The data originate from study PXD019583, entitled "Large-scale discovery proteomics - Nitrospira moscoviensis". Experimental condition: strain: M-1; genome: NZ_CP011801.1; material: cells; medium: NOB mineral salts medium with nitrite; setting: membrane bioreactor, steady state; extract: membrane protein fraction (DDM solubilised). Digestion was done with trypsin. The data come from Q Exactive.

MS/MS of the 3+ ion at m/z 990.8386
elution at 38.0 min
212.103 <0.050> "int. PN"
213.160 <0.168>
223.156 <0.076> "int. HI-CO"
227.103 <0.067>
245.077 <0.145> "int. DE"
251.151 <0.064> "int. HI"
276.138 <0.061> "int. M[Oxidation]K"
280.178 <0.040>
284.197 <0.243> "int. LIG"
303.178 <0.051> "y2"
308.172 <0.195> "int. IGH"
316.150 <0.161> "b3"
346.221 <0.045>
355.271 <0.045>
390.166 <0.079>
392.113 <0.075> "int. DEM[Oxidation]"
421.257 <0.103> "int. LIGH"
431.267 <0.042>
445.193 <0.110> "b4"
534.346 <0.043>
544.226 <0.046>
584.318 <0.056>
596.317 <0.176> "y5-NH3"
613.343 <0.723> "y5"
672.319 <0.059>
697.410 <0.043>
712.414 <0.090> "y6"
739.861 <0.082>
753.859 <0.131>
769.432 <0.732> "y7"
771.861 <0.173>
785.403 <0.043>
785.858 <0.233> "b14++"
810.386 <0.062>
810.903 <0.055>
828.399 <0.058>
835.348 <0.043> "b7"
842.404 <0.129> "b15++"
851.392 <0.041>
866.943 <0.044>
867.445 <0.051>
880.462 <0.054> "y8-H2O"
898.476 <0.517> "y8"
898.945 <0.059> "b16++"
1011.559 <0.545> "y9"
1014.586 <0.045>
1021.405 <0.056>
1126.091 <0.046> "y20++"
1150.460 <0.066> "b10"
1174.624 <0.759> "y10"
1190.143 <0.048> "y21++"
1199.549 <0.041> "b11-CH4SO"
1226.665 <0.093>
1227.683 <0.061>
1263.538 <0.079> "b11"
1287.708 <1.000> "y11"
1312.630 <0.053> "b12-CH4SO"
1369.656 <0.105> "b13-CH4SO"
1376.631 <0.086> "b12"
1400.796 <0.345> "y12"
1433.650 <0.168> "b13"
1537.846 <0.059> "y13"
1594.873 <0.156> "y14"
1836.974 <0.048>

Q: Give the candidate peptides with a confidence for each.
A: SIDEM[Oxidation]KDADELIGHILYLEGVPNVQR, probability 0.99

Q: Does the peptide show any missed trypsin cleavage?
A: 1 missed: after K6.